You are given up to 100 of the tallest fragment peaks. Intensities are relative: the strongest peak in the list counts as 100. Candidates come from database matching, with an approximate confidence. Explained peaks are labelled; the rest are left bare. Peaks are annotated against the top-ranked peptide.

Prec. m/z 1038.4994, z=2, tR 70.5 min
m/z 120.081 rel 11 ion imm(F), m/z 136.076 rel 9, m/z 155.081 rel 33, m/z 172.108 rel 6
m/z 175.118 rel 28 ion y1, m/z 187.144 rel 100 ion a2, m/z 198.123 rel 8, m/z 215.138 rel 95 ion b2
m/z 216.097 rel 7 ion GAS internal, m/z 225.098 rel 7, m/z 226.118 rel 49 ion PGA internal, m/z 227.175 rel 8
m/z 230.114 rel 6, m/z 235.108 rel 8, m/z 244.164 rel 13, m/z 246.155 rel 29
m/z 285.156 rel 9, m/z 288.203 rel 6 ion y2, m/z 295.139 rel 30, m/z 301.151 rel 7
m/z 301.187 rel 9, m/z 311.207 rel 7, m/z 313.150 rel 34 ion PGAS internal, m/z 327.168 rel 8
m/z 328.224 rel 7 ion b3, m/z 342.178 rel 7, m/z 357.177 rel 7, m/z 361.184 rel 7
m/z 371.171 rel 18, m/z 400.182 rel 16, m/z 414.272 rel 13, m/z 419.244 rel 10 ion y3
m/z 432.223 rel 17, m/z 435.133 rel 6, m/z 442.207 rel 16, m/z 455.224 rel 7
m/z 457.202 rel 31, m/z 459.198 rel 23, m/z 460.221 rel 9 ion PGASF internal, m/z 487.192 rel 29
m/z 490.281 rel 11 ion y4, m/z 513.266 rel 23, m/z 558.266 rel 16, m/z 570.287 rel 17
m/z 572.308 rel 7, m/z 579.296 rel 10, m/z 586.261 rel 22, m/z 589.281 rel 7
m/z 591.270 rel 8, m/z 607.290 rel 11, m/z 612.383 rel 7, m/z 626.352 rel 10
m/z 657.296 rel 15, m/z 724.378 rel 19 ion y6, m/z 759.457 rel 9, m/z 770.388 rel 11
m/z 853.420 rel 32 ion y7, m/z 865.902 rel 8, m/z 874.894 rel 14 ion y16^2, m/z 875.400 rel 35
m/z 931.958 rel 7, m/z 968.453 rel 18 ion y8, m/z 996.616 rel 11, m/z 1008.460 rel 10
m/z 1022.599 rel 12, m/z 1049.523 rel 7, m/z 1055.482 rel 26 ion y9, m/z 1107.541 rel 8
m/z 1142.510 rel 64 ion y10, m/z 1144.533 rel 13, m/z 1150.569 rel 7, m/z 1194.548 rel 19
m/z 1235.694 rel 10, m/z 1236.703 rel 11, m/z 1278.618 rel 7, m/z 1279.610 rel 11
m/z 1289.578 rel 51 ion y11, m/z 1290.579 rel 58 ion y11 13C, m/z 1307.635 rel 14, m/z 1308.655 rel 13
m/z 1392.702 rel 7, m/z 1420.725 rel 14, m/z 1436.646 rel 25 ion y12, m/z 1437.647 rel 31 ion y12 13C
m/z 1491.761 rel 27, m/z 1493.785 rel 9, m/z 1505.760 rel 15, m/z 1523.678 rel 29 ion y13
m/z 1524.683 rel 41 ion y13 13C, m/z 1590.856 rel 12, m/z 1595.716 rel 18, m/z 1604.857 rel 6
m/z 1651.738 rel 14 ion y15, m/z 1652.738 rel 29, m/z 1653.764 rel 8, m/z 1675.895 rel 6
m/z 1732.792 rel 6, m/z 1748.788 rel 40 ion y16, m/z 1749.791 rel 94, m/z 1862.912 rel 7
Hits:
- TILPGASFFSSDESFAMIR	90%
Formula: C94H142N22O29S
Calculated mass: 2075.0034 Da
Precursor mass error: -9.2 ppm
Bond coverage: 15 of 18
Protein: Succinyl-CoA:3-ketoacid coenzyme A transferase 1, mitochondrial (OXCT1, P55809)
Residues: 372-390
Neutral mass: 2074.984 Da

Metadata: Source organism: Homo sapiens. Sample details: clinical group: histologically normal; time: adult; material: monocytes; extract: basic reversed-phase peptide fractionation; method: basic reversed-phase fractionation, LTQ Orbitrap Elite; fraction: 05. These are HCD spectra.